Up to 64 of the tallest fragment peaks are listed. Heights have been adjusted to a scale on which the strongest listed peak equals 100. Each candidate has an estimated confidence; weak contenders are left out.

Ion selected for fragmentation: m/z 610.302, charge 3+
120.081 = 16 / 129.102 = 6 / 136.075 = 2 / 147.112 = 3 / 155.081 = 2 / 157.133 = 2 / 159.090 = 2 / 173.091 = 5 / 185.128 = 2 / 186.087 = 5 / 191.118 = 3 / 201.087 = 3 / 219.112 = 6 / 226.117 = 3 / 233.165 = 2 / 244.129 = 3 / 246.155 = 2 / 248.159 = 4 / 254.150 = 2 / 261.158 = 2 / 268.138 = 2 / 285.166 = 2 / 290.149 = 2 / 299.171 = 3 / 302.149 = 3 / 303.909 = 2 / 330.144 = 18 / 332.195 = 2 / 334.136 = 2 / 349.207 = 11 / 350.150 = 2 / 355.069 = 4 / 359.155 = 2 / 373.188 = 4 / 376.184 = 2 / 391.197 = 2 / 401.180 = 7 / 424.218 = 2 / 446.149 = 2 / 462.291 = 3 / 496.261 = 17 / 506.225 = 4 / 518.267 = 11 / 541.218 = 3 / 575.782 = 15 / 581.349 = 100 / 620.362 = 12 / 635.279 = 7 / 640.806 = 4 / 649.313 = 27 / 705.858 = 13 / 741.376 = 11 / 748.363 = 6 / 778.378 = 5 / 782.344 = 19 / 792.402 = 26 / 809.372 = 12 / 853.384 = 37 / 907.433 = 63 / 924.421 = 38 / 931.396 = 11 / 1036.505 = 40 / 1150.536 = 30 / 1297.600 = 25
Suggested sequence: EAFALFDKDGDGTITTK
Confidence: 99%
Mods: none
Molecular formula: C81H125N19O29
Monoisotopic mass: 1827.8891 Da
Cleavages seen: 13 of 16
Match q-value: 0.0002
Neutral mass: 1827.884 Da
Stretches of unproven order: E1-A2, G10-D11, G12-T13
Peak annotations:
147.11: y1 +K
248.16: y2 +T
349.21: y3 +T
462.29: y4 +I
620.36: y6 +GT
792.40: y8 +GD
907.43: y9 +D
518.27: y10(2+) +K
575.78: y11(2+) +D
649.31: y12(2+) +F
705.86: y13(2+) +L
741.38: y14(2+) +A
201.09: b2 +EA
129.10: y1-18
640.81: y12-17(2+)
330.14: b3-18
401.18: b4-18
173.09: a2
157.13: int(AL-28)
185.13: int(AL)
191.12: int(AF-28)
219.11: int(AF)
233.17: int(LF-28)
244.13: int(DK)
261.16: int(LF)
290.15: int(AFA)
332.20: int(FAL)
359.16: int(DKD)
376.18: int(LFD)
391.20: int(FDK)
506.23: int(FDKD)
120.08: imm F

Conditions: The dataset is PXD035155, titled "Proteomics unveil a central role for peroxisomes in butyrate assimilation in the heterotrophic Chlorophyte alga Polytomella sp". The biological source of the sample is Polytomella sp. SAG 198.80. Sample conditions: strain: SAG 198.80; material: cells; medium: HBP medium with butyrate (1 gC/L); time: exponential growth phase. Protease for the digest: trypsin. Recorded on Q Exactive HF.